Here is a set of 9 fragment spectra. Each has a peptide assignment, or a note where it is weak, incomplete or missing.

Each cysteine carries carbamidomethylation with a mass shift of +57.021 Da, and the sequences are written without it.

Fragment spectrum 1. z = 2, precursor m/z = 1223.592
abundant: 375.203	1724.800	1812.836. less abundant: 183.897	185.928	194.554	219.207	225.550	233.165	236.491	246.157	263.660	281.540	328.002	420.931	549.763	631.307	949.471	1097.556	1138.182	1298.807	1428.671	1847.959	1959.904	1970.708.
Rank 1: LFNLFSPAEAMEFFEANEIAR
Confidence in the match: toss-up
Runners-up: none
Identified fragments: 233.17 (a2), 246.16 (y2), 375.20 (b3), 949.47 (y8), 1724.80 (y15)

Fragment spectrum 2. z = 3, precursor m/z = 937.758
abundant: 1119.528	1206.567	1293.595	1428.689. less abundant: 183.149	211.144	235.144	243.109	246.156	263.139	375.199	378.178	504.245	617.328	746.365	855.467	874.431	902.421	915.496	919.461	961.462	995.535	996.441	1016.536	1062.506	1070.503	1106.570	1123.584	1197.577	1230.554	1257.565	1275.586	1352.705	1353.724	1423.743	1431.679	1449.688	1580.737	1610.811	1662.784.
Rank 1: AGNYQLAYDYAMGVSSGTSQEIEEAR at M+1
Confidence in the match: near certain
Runners-up: none
Identified fragments: 243.11 (b3), 246.16 (y2), 375.20 (y3), 504.25 (y4), 617.33 (y5), 746.37 (y6), 874.43 (y7), 961.46 (y8), 996.44 (b9), 1062.51 (y9), 1119.53 (y10), 1206.57 (y11), 1230.55 (b11), 1275.59 (y12-H2O), 1293.60 (y12), 1431.68 (y14-H2O), 1449.69 (y14), 1580.74 (y15)

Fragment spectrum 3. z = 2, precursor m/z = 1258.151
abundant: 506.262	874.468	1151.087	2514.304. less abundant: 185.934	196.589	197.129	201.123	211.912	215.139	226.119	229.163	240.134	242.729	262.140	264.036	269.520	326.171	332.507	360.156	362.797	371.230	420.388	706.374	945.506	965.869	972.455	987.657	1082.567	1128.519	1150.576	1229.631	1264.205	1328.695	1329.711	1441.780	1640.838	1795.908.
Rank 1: ITPVEFEEQLVFHAPASIPFDK at M+1
Confidence in the match: very likely
Runners-up: none
Identified fragments: 197.13 (b2-H2O), 201.12 (internal-SI), 215.14 (b2), 240.13 (internal-APA), 262.14 (y2), 326.17 (internal-PVE), 360.16 (internal-PFD), 506.26 (y4), 706.37 (y6), 874.47 (y8), 945.51 (y9), 1082.57 (y10), 1150.58 (y20^2), 1151.09 (y20^2 isotope), 1229.63 (y11), 1328.70 (y12), 1441.78 (y13), 1640.84 (b14), 2514.30 (p)

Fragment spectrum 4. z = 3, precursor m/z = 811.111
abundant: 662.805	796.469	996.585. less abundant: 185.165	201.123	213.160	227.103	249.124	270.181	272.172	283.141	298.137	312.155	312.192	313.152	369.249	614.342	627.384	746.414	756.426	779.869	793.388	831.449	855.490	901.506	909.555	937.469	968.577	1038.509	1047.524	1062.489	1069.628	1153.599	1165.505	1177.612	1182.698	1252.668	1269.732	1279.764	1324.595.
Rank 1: IVTSETTVTDISSVSIPSNLIPR at M+2
Confidence in the match: very likely
Runners-up: none
Identified fragments: 185.17 (a2), 201.12 (internal-VT), 213.16 (b2), 272.17 (y2), 796.47 (y7), 831.45 (b8), 909.56 (y8), 996.59 (y9), 1047.52 (b10), 1182.70 (y11), 1269.73 (y12)

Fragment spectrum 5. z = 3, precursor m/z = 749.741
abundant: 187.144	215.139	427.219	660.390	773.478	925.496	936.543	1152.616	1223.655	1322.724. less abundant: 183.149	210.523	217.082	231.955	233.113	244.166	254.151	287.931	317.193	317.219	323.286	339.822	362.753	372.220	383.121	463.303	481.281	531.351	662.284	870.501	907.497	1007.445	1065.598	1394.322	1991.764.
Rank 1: TIGAGVPSLEVASEYIETLGLK
Confidence in the match: very likely
Runners-up: none
Identified fragments: 187.14 (a2), 215.14 (b2), 217.08 (internal-SE), 244.17 (a3), 254.15 (b3-H2O), 317.22 (y3), 427.22 (internal-PSLE), 481.28 (b6-H2O), 531.35 (y5), 660.39 (y6), 773.48 (y7), 907.50 (b10-H2O), 925.50 (b10), 936.54 (y8), 1152.62 (y10), 1223.66 (y11), 1322.72 (y12)

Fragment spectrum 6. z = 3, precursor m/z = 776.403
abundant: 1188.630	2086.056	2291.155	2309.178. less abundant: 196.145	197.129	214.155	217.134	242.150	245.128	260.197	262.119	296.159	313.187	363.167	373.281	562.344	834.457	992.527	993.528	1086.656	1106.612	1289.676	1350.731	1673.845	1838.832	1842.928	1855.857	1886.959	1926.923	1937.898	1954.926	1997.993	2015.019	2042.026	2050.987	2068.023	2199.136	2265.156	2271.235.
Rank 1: QLAQNVTSFDVTNSQLAVLLK and a calcium ion in place of two protons (+37.947 Da), position not fixed by the fragments
Confidence in the match: toss-up
Runners-up: none
Identified fragments: 214.16 (a2), 242.15 (b2), 260.20 (y2), 296.16 (b3-NH3), 313.19 (b3), 373.28 (y3), 1086.66 (y10), 1673.85 (y15), 1838.83 (b17-NH3), 1855.86 (b17), 1886.96 (y17), 1926.92 (a18), 1937.90 (b18-NH3), 1954.93 (b18), 1997.99 (y18-NH3), 2015.02 (y18), 2050.99 (b19-NH3), 2068.02 (b19), 2086.06 (y19), 2199.14 (y20)

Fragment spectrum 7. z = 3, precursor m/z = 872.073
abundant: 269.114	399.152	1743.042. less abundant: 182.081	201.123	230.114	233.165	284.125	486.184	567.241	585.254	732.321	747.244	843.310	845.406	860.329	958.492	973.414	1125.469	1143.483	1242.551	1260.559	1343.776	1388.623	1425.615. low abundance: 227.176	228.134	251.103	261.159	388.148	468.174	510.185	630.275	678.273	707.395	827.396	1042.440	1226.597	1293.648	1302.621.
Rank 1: ISDNAEDDISTVQPDADSVFILSY
Confidence in the match: very likely
Runners-up: none
Identified fragments: 182.08 (y1), 201.12 (b2), 251.10 (y2-H2O), 269.11 (y2), 284.13 (internal-PDA), 388.15 (internal-SDNA), 399.15 (internal-PDAD), 486.18 (internal-PDADS), 585.25 (internal-PDADSV), 630.28 (b6), 843.31 (b8-NH3), 860.33 (b8), 973.41 (b9), 1042.44 (b10-H2O), 1143.48 (b11-H2O), 1226.60 (y11), 1242.55 (b12-H2O), 1260.56 (b12), 1388.62 (b13)

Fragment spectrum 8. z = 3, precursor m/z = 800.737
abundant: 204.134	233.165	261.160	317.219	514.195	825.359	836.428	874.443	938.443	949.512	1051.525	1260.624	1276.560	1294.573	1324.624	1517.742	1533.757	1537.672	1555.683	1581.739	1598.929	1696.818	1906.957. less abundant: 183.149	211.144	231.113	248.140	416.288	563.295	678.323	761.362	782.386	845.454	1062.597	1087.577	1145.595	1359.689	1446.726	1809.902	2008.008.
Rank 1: FIMTPLYSSGSQELHSDFLVK at M+1
Confidence in the match: near certain
Runners-up: none
Identified fragments: 233.17 (a2), 261.16 (b2), 845.45 (y7), 938.44 (b17-H2O^2), 1087.58 (y9), 1359.69 (y12), 1446.73 (y13), 1533.76 (y14), 1696.82 (y15), 1809.90 (y16), 1906.96 (y17), 2008.01 (y18)

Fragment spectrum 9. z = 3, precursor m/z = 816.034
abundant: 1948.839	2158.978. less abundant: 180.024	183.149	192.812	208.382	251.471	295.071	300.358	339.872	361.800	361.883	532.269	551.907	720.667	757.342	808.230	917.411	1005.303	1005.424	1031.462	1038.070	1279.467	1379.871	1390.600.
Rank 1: ASEPIN(deam)GEEKEEGEKDGNAEQGK
Confidence in the match: very likely
Runners-up: none
Identified fragments: 532.27 (y5), 917.41 (y17^2), 1031.46 (y19^2), 1390.60 (y13), 1948.84 (y18), 2158.98 (y20)

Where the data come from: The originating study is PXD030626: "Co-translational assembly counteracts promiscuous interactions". Taxon: Saccharomyces cerevisiae. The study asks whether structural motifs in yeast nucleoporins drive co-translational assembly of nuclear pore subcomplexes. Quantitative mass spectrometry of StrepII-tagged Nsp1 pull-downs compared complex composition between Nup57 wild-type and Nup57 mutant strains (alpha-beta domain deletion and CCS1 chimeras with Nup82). Protease for the digest: trypsin. Measurements were performed with Orbitrap Fusion Lumos as the instrument. Charge deconvolution was applied to those fragments whose charge was readable.